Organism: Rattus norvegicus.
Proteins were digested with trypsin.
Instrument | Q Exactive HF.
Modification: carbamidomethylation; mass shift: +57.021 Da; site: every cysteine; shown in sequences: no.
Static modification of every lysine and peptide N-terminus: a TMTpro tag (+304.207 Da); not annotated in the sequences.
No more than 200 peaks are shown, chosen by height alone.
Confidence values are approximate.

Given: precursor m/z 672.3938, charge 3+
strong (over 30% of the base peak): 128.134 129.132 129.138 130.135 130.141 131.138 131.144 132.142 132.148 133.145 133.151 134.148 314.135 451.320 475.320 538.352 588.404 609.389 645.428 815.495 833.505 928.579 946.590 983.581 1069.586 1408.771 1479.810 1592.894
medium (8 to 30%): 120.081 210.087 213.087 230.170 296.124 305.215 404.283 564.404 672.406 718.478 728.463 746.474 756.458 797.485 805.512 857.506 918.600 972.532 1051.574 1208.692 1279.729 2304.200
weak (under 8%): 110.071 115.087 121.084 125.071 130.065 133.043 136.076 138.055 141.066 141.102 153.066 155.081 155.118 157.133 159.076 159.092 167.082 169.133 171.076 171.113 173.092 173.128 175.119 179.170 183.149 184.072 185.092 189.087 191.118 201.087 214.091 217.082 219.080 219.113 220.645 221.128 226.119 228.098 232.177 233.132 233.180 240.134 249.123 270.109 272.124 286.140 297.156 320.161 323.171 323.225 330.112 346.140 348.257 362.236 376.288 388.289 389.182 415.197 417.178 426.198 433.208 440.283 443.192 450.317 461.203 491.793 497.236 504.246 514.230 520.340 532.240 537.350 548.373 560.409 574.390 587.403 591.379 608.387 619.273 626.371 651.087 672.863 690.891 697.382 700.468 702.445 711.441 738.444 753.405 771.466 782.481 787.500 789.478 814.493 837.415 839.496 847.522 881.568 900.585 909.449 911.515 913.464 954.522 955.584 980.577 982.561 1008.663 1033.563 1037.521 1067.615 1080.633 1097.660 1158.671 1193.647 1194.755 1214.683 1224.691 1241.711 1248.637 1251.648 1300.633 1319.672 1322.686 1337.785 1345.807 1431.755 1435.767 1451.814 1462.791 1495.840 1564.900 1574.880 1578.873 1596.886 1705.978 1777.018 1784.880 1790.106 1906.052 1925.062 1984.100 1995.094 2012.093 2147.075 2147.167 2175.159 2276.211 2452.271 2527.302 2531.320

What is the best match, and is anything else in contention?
{"VALGTSIPDTFASK": "near certain"}

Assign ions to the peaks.
b6-H2O (815.495), y2 (538.352), b6 (833.505), y3 (609.389), y1 (451.320), y7 (1069.586), reporter (131.138), reporter (132.142), reporter (128.134), reporter (130.135), reporter (129.132), reporter (130.141), reporter (131.144), reporter (134.148), reporter (129.138), reporter (133.145), b3 (588.404), reporter (133.151), b2 (475.320), reporter (132.148), b7-H2O (928.579), b4 (645.428), b7 (946.590), internal PDT (314.135), y4 (756.458), internal PD (213.087), b5 (746.474), b1 (404.283), imm F (120.081), internal PDT-H2O (296.124), b5-H2O (728.463), y5 (857.506), y7-H2O (1051.574), y6 (972.532), tag ion (305.215), a7 (918.600), a5 (718.478), a6 (805.512), internal PD-CO (185.092), internal TF-CO (221.128), a1 (376.288), internal PDTF (461.203), internal TS-H2O (171.076), internal TF (249.123), internal PDTFA (532.240), y3-H2O (591.379), internal DT (217.082), y6-H2O (954.522), a3 (560.409), y5-H2O (839.496), internal PD M+1 (214.091), imm F M+1 (121.084), internal GT-H2O (141.066), y2-H2O (520.340), internal FA-CO (191.118), internal TFA (320.161), y4-H2O (738.444), b9 (1158.671), internal FA (219.113), b10-H2O (1241.711), internal PDTFAS (619.273), internal LG (171.113), internal GT (159.076), internal TS (189.087)

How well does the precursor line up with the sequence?
Referenced to the computed m/z of 672.3938, the error is 0.0 ppm.

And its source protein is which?
Sodium/calcium exchanger 2 (Slc8a2, P48768), residues 789 to 802.

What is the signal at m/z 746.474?
The peak at m/z 746.474 is assigned to b5, which represents the first 5 residues (VALGT), charge 1+.

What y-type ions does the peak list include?
y1, y2, y3, y4, y5, y6 and y7.